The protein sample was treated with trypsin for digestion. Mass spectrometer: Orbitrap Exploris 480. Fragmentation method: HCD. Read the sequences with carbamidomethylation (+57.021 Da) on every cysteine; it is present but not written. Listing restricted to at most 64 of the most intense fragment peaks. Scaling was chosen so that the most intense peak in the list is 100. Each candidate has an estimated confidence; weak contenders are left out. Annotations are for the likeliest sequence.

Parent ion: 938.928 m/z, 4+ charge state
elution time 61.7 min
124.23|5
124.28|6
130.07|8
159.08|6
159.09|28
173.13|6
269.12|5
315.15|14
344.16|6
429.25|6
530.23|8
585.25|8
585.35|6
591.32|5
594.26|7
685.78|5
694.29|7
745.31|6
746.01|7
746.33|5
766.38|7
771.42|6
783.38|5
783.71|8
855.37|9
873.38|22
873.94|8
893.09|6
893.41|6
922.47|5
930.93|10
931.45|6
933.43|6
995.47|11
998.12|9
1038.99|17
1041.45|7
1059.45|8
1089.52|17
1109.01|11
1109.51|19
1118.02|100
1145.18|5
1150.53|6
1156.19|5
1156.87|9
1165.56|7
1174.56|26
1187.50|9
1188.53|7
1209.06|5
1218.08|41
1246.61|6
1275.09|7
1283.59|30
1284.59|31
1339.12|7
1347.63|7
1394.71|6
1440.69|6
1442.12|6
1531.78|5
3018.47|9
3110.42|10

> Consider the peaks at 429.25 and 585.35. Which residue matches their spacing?
The distance between the peaks is 156.10, which fits the residue mass of arginine (R), 156.10.

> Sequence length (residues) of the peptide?
Length: 33 residues.

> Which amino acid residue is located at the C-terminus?
K (lysine).

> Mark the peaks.
159.08: b_2
159.09: imm W
269.12: b_3-H2O
315.15: int. QW
344.16: b_4
429.25: y_4
585.35: y_5
745.31: b_8
771.42: y_6
783.38: y_20 3+
783.71: y_20 3+ isotope
855.37: b_9-H2O
873.38: b_9
930.93: y_15 2+
995.47: y_16 2+
1038.99: y_17 2+
1041.45: b_10-H2O
1059.45: b_10
1089.52: y_18 2+
1109.01: y_19-H2O 2+
1109.51: y_19-NH3 2+
1118.02: y_19 2+
1156.19: y_30 3+
1165.56: y_20-H2O 2+
1174.56: y_20 2+
1187.50: b_11
1209.06: y_21-H2O 2+
1218.08: y_21 2+
1246.61: y_10
1275.09: y_22-NH3 2+
1283.59: y_22 2+
1339.12: y_23-NH3 2+
1347.63: y_23 2+
1440.69: y_24 2+

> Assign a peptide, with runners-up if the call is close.
ASQGGTNEQWQMSLGTSEDSQHFTCTIWRPQGK
ID confidence: 0.99

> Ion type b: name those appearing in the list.
b2, b4, b8, b9, b10 and b11.